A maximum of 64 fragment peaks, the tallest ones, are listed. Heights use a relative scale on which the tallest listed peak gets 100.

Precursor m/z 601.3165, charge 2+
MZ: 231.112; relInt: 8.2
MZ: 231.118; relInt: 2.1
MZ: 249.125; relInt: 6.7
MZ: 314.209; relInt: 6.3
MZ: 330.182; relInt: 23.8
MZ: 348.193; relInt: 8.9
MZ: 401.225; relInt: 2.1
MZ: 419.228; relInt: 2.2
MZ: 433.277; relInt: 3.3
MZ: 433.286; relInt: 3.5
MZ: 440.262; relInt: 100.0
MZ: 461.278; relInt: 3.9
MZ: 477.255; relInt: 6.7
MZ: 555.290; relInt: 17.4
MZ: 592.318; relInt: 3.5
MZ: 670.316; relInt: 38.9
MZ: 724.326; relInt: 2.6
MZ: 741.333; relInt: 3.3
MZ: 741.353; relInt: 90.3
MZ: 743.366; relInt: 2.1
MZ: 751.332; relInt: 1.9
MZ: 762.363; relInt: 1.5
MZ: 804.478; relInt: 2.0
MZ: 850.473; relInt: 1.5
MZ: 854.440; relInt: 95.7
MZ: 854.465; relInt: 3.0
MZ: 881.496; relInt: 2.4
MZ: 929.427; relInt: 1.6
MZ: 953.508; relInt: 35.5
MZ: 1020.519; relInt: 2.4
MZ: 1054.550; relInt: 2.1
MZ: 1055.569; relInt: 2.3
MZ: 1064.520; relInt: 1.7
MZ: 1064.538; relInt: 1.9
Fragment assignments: 440.26 is y4 | 555.29 is y5 +D | 670.32 is y6 +D | 741.35 is y7 +A | 854.44 is y8 +L | 953.51 is y9 +V | 477.26 is y9^2 | 1054.55 is y10 +T | 249.13 is b2 +FT | 348.19 is b3 +V | 461.28 is b4 +L | 762.36 is b7 +ADD | 724.33 is y7-NH3 | 231.11 is b2-H2O | 330.18 is b3-H2O | 592.32 is parent-H2O^2 | 314.21 is int. TVL
Putative peptide: FTVLADDPAPR (confidence 0.99)
Modified residues: none | Formula: C54H84N14O17 | Monoisotopic mass: 1200.6139 Da | Bond coverage: 7 of 10 | Observed mass: 1200.618 Da

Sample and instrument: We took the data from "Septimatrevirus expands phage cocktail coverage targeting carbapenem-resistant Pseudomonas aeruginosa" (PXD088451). Peptides were generated by digestion with trypsin. MS used: timsTOF HT.